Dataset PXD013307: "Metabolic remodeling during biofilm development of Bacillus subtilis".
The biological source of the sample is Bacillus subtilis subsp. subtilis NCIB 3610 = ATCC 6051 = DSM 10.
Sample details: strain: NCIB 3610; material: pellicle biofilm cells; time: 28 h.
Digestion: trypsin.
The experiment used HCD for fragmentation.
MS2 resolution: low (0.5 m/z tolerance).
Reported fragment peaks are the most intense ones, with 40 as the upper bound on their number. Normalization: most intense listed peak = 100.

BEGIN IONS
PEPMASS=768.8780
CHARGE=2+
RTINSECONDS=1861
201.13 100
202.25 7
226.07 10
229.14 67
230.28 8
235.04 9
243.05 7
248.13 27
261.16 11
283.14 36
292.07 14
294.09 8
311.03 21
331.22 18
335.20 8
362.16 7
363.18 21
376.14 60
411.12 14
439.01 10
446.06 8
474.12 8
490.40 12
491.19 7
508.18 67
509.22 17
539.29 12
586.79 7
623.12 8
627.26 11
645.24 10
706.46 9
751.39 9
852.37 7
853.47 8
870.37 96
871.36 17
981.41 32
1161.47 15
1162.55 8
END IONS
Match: DIFYQPQHPYTK
ID confidence: almost certain
Mods: none | Molecular formula: C73H101N17O20 | Error: +0.4 ppm | Share of listed intensity explained: 68% | Backbone bonds with an ion: 8 of 11 | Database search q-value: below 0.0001 | Protein: Dipeptide transport ATP-binding protein DppD (dppD, P26905) | Stretches of unproven order: D1-I2, P6-Q7, T11-K12
Annotation:
* 201.13 = a2
* 229.14 = b2
* 248.13 = y2
* 376.14 = b3
* 411.12 = y3
* 508.18 = y4
* 509.22 = y4 13C
* 539.29 = b4
* 627.26 = y5-H2O
* 645.24 = y5
* 852.37 = y7-H2O
* 853.47 = y7-NH3
* 870.37 = y7
* 871.36 = y7 13C
* 981.41 = y8-NH3
* 1161.47 = y9
* 1162.55 = y9 13C